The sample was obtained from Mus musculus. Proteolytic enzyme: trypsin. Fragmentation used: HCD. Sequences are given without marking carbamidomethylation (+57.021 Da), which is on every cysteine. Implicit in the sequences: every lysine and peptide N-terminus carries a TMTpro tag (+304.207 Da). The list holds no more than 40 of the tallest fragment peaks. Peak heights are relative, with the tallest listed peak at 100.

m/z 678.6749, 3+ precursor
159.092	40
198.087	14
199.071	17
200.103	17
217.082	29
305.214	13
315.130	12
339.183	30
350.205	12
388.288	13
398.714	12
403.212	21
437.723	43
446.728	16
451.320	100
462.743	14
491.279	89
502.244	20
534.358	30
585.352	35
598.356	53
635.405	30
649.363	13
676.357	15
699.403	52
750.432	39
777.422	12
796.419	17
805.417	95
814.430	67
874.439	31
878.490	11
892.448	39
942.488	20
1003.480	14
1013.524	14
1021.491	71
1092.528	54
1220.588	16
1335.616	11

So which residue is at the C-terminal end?
Lysine, K.

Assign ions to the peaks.
y_1+ 451.320
y_2+ 598.356
y_3+ 699.403
y_3++ 350.205
y_4+ 814.430
y_5+ 942.488
y_6+ 1013.524
b_2+ 491.279
b_4+ 805.417
b_5+ 892.448
b_6+ 1021.491
b_7+ 1092.528
b_8+ 1220.588
b_9+ 1335.616
y_2-CH4SO+ 534.358
y_3-CH4SO+ 635.405
y_4-CH4SO+ 750.432
y_4-H2O+ 796.419
y_4-H2O++ 398.714
y_5-CH4SO+ 878.490
y_5-H2O++ 462.743
b_5-H2O+ 874.439
b_6-H2O+ 1003.480
a_3+ 649.363
a_4+ 777.422
int(SE-H2O) 199.071
int(AQ) 200.103
int(SE) 217.082
int(AQD) 315.130
imm. W 159.092
whole tag 305.214

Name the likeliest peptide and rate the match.
* GEWQSEAQDTM(+15.99)K | 0.99

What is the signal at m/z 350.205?
For m/z 350.205, the assignment is y_3++: the last 3 residues (TMK), charge 2+.

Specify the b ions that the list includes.
b2, b4, b5, b6, b7, b8 and b9.

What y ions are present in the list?
y1, y2, y3, y4, y5 and y6.

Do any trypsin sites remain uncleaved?
Missed cleavages: none.